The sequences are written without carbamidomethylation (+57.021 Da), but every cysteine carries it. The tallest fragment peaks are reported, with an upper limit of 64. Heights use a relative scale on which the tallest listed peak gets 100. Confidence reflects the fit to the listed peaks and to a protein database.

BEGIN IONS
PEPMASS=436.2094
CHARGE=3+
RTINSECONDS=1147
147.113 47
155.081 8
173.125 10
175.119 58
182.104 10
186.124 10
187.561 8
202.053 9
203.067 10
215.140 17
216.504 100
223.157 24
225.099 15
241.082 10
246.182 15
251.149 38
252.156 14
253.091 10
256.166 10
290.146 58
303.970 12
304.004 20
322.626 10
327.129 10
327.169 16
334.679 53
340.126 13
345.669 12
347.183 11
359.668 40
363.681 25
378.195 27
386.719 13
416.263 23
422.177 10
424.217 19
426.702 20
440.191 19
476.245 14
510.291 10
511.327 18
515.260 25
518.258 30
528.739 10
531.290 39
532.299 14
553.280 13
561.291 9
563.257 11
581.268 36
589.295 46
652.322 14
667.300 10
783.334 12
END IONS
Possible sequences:
1. HLNSEHALDDR (0.99)
Mass error: +0.1 ppm; Matched intensity: 34%; Cleavages seen: 6 of 10; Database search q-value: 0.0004; Organism: Bos taurus; Order taken from the database: H1-L2, N3-E5, L8-D9
Fragment matches: y1 at 175.12, a2 at 223.16, b2 at 251.15, y2 at 290.15, b3-H2O at 347.18, b6++ at 359.67, y6++ at 363.68, y4 at 518.26, y9++ at 528.74, b5-H2O at 563.26, b5 at 581.27, y5 at 589.30

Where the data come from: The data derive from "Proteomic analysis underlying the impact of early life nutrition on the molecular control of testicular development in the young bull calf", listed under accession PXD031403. Sample species: Bos taurus. Recorded for this sample: material: testes parenchyma. Proteins were digested with trypsin. MS instrument: Q Exactive | fragmentation: HCD.